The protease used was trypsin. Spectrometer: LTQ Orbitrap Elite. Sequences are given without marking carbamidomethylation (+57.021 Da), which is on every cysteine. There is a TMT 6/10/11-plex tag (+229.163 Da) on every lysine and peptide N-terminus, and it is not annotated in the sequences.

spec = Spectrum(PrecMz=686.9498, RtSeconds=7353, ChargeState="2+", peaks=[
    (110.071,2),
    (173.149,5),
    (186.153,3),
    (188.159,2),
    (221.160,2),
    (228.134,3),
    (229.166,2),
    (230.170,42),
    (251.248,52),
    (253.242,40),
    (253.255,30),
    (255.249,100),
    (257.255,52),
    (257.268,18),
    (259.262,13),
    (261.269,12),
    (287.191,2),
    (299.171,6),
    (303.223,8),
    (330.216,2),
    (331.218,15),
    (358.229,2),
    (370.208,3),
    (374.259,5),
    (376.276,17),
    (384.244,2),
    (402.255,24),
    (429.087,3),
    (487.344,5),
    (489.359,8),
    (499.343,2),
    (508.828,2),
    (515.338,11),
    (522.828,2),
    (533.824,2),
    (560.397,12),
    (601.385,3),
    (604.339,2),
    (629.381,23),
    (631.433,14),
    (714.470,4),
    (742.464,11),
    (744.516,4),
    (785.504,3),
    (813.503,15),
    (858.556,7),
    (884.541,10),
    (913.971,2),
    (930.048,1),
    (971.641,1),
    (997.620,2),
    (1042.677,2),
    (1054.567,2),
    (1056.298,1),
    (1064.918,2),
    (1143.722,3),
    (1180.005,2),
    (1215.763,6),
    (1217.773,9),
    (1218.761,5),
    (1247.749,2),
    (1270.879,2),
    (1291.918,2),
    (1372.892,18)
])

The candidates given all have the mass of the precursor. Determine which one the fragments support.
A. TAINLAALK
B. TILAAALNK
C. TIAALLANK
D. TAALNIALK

Pick A, TAINLAALK. Matched fragment ions of the b and y series: 16 for A, 4 for B, 6 for C and 10 for D.

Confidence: 0.99
Ion assignments:
mz,ion
230.170,intact tag
299.171,internal AIN
303.223,a1
331.218,b1
370.208,internal NLAA
374.259,a2
376.276,y1
384.244,b2-H2O
402.255,b2
487.344,a3
489.359,y2
515.338,b3
560.397,y3
601.385,a4
629.381,b4
631.433,y4
714.470,a5
742.464,b5
744.516,y5
785.504,a6
813.503,b6
858.556,y6
884.541,b7
971.641,y7
997.620,b8
1042.677,y8
1372.892,precursor